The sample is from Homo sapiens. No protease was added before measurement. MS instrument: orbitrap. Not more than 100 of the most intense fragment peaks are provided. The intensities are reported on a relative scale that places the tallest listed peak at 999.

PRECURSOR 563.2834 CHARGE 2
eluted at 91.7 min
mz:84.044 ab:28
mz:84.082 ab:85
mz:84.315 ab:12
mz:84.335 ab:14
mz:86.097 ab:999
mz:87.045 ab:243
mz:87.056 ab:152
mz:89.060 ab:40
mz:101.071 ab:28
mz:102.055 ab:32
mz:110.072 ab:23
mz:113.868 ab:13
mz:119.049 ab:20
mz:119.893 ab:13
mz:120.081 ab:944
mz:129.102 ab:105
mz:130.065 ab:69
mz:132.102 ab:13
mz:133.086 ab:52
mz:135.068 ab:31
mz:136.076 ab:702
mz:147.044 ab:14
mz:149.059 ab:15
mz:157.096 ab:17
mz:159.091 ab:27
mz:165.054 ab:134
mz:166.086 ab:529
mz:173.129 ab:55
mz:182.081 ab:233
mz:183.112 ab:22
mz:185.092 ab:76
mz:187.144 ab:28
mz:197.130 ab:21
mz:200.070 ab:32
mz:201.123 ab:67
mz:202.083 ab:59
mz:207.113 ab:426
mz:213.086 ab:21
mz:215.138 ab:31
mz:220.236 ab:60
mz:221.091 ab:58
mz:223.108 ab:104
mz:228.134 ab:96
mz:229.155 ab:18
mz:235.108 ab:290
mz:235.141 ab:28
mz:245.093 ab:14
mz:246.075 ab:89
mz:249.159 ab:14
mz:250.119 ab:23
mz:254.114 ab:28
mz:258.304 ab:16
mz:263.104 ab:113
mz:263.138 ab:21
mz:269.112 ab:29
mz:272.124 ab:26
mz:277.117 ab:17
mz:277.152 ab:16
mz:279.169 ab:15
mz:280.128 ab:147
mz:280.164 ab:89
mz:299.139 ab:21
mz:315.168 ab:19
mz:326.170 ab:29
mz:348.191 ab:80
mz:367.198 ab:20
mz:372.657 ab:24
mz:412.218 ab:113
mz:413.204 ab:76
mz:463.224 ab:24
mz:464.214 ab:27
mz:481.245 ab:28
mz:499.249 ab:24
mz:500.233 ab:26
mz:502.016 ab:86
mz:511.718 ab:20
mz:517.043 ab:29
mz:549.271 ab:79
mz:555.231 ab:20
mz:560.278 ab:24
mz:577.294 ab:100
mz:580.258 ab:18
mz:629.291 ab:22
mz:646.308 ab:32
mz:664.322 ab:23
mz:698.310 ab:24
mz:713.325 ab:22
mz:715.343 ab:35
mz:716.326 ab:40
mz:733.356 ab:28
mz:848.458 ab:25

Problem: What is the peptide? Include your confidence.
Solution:
1. AYLNSPSLNF [very strong, 99%]

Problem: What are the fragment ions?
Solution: L/I immonium 86.097 | N immonium 87.056 | F immonium 120.081 | Y immonium 136.076 | int(SP-CO) 157.096 | y_1 166.086 | int(SL-CO) 173.129 | int(SL-H2O) 183.112 | int(SP) 185.092 | int(SL) 201.123 | int(NS) 202.083 | a_2 207.113 | int(LN) 228.134 | b_2 235.108 | int(YL-CO) 249.159 | int(SPS-H2O) 254.114 | y_2-NH3 263.104 | int(SPS) 272.124 | int(YL) 277.152 | y_2 280.128 | int(LNS) 315.168 | b_3 348.191 | int(LNSP) 412.218 | y_4-NH3 463.224 | b_5 549.271 | y_5-NH3 560.278 | y_5 577.294 | b_6-NH3 629.291 | b_6 646.308 | y_6 664.322 | b_7-H2O 715.343 | b_7-NH3 716.326 | b_7 733.356

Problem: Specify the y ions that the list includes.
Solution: y1, y2, y5 and y6.

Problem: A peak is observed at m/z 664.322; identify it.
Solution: m/z 664.322 = y_6; the last 6 residues (SPSLNF), charge 1+.